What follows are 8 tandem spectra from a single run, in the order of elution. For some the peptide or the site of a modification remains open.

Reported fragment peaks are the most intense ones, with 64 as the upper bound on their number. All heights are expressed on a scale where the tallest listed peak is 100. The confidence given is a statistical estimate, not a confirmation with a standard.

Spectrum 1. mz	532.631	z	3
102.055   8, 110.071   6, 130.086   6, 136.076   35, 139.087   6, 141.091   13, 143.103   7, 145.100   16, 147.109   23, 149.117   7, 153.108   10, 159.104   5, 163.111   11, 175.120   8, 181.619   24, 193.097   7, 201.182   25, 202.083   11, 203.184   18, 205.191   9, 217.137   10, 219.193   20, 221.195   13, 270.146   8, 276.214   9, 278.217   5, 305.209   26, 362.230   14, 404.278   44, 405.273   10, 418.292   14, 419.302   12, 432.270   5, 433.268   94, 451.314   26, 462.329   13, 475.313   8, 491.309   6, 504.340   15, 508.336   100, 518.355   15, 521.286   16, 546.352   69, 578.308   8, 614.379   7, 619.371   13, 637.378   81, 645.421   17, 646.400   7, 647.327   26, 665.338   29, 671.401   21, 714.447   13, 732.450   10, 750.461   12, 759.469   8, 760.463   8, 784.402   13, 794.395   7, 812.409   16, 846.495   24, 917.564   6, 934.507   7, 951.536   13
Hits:
- (itraq8)-TDGSFIGYK(itraq8): 95%
Elemental formula: C59[13C]14H114N16[15N]2O21
Theoretical neutral mass: 1594.8816 Da
Stretches of unproven order: T1-D2
Identified fragments:
Imm-Y	136.076
b4	665.338
y1	451.314
b4-H2O	647.327
y3	671.401
b5	812.409
b2	521.286
b3	578.308
y2	614.379
b5-H2O	794.395

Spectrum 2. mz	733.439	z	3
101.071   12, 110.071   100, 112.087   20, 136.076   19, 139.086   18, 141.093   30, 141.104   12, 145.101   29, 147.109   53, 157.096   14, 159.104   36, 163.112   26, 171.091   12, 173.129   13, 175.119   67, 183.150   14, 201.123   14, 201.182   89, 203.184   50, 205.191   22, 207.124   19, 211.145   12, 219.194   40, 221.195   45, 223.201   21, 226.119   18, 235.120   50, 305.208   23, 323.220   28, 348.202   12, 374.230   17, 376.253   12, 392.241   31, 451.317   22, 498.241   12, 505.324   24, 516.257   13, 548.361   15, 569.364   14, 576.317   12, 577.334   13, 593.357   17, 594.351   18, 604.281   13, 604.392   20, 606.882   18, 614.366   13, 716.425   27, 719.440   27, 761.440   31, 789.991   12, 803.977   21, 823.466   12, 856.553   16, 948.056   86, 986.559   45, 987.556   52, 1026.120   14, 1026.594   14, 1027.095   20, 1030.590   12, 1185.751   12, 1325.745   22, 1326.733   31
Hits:
- (itraq8)-SIVIRPLEPQPAPHLAR: 75%
Identified fragments:
Imm-H	110.071
y1	175.119
y9 M+1	987.556
y9	986.559
b1	392.241
y7	761.440
b10²⁺	719.440
b2	505.324
y12	1325.745
b3	604.392
Imm-R-NH3	112.087
b8²⁺	606.882
y5	593.357
b5-NH3	856.553
y5-NH3	576.317
internal PHL	348.202
Imm-Q	101.071

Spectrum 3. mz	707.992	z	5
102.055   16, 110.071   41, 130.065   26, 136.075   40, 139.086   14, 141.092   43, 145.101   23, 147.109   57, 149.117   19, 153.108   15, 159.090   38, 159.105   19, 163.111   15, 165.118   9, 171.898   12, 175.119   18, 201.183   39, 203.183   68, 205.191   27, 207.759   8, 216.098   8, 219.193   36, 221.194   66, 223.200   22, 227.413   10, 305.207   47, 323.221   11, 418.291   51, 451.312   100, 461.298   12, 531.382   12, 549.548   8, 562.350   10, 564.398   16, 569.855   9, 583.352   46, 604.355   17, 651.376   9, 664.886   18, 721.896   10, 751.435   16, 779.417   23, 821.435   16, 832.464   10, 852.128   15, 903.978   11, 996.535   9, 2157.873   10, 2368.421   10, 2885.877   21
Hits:
- (itraq8)-IADEK(itraq8)YNDTFWK(itraq8)EFGTNIK(itraq8): 95%
Elemental formula: C135[13C]28H251N37[15N]4O45
Theoretical neutral mass: 3534.9434 Da
Stretches of unproven order: A2-D3, E4-K5, T9-W11, K12-N17
Identified fragments:
y1	451.312
b1	418.291
b5²⁺	583.352
Imm-Y	136.075
Imm-W	159.090
b8²⁺	779.417
b6²⁺	664.886
b3	604.355
Imm-E	102.055
y2	564.398
b9-NH3²⁺	821.435
b7²⁺	721.896
b11²⁺	996.535

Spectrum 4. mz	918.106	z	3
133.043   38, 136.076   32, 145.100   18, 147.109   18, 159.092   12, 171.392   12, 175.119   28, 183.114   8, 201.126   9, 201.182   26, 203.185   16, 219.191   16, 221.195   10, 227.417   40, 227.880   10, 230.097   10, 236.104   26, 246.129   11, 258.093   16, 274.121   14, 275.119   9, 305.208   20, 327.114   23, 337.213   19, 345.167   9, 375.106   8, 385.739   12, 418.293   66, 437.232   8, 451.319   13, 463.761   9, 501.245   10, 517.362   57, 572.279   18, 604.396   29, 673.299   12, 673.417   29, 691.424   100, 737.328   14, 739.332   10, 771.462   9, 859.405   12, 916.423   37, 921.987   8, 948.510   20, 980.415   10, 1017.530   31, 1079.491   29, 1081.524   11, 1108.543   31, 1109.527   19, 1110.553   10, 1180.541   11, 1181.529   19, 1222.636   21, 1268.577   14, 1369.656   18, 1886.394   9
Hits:
- (itraq8)-LVSSPC(cam)C(cam)IVTSTYGWTANM(ox)ER: 90%
Elemental formula: C110[13C]7H186N31[15N]O38S3
Theoretical neutral mass: 2751.2973 Da
Stretches of unproven order: P5-C6, I8-Y13, G14-W15, T16-E20
Identified fragments:
b4	691.424
b1	418.293
b2	517.362
Imm-C(cam)	133.043
y8-CH4SO	916.423
Imm-Y	136.076
b7	1108.543
b4-H2O	673.417
b3	604.396
y9-CH4SO	1079.491
y1	175.119
b6	948.510
y5-CH4SO	572.279
y6	737.328
y4-H2O²⁺	274.121
Imm-W	159.092
y7-CH4SO	859.405
y10-CH4SO	1180.541
y8	980.415

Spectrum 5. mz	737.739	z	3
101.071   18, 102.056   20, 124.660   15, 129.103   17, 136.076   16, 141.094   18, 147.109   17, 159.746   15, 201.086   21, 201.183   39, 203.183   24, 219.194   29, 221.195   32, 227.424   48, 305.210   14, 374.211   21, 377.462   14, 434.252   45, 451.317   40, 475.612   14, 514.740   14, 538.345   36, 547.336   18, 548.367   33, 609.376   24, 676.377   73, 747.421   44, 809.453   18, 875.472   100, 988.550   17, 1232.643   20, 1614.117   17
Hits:
- (itraq8)-ELEAQLEDAVAEASK(itraq8): 99%
Elemental formula: C81[13C]14H159N23[15N]2O34
Theoretical neutral mass: 2210.1892 Da
Stretches of unproven order: E7-D8, A9-V10, A11-E12
Identified fragments:
b5	875.472
b3	676.377
b1	434.252
b4	747.421
y1	451.317
y2	538.345
y3	609.376
internal EA	201.086
Imm-E	102.056
b8	1232.643
b2	547.336
y5	809.453
Imm-Q	101.071
b6	988.550
tag ion	305.210

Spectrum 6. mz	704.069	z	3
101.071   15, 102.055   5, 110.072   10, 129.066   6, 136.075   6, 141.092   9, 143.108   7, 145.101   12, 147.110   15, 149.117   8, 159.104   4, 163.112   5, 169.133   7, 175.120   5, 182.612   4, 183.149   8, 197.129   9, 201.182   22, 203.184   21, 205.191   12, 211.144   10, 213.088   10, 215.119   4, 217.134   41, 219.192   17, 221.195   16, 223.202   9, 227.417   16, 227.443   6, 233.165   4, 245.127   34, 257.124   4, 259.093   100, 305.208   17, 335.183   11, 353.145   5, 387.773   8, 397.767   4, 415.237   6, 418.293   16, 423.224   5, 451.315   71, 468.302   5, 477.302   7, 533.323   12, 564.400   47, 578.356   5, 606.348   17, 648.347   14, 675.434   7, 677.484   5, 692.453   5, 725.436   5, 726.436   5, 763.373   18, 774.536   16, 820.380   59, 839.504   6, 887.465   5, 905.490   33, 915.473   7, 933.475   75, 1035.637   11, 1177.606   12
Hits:
- (itraq8)-LDDDGLPFIGAQLK(itraq8): 99%
Elemental formula: C82[13C]14H156N22[15N]2O28
Theoretical neutral mass: 2109.1931 Da
Stretches of unproven order: G5-L6, P7-F8, I9-A11
Identified fragments:
b6	933.475
y1	451.315
y2	564.400
b4	763.373
tag ion	305.208
b1	418.293
Imm-Q	101.071
b3	648.347
b2	533.323
b8	1177.606
b6-H2O	915.473
y3-NH3	675.434
y3	692.453
internal GAQ	257.124

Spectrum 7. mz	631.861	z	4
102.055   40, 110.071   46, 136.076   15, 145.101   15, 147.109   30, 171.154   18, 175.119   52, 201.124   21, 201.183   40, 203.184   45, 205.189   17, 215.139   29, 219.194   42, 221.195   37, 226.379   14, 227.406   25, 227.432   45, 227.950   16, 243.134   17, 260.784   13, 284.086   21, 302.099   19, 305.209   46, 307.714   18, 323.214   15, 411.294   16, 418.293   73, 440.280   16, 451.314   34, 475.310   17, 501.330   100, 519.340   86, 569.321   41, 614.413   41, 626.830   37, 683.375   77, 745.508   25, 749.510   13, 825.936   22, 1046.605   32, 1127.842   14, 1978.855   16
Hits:
- (itraq8)-LTLLEGDILDEQC(cam)LK(itraq8)R: 99%
Elemental formula: C96[13C]14H190N28[15N]2O34S
Theoretical neutral mass: 2523.4192 Da
Stretches of unproven order: G6-D7, E11-K15
Identified fragments:
b2-H2O	501.330
b2	519.340
y8²⁺	683.375
b1	418.293
y1	175.119
tag ion	305.209
b3-H2O	614.413
y6²⁺	569.321
Imm-E	102.055
y7²⁺	626.830
b7	1046.605
internal TL	215.139
b4	745.508
y11²⁺	825.936
internal EGD-H2O	284.086
internal EGD	302.099
internal LE	243.134

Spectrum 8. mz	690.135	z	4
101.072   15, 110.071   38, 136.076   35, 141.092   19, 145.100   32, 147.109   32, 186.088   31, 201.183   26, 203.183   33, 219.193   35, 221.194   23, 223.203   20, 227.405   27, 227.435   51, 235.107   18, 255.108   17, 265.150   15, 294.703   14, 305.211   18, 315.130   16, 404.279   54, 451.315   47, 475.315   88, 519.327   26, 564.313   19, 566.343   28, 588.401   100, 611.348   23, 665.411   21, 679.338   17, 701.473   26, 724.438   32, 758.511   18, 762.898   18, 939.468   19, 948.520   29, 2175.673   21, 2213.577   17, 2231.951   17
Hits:
- (itraq8)-VALIGQSLFGQEVYSHLC(cam)K(itraq8): 99%
Elemental formula: C111[13C]14H201N31[15N]2O34S
Theoretical neutral mass: 2756.5145 Da
Stretches of unproven order: Q6-F9, G10-Y14, S15-H16
Identified fragments:
b3	588.401
b2	475.315
b1	404.279
y1	451.315
Imm-H	110.071
Imm-Y	136.076
y3	724.438
internal GQ	186.088
y5	948.520
b4	701.473
y2	611.348
tag ion	305.211
y10²⁺	762.898
b5	758.511
internal GQE	315.130
Imm-Q	101.072

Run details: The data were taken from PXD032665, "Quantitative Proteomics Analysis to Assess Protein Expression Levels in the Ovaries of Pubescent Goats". Organism: Capra hircus. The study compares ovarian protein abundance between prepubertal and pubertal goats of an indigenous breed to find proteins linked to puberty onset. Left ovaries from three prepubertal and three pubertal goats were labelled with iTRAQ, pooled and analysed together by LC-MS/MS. Conditions of this sample: strain: Anhui white goat; material: ovary; itraq mix: prepubertal and pubertal ovaries. Digestion of the proteins employed trypsin. Measured on Q Exactive HF.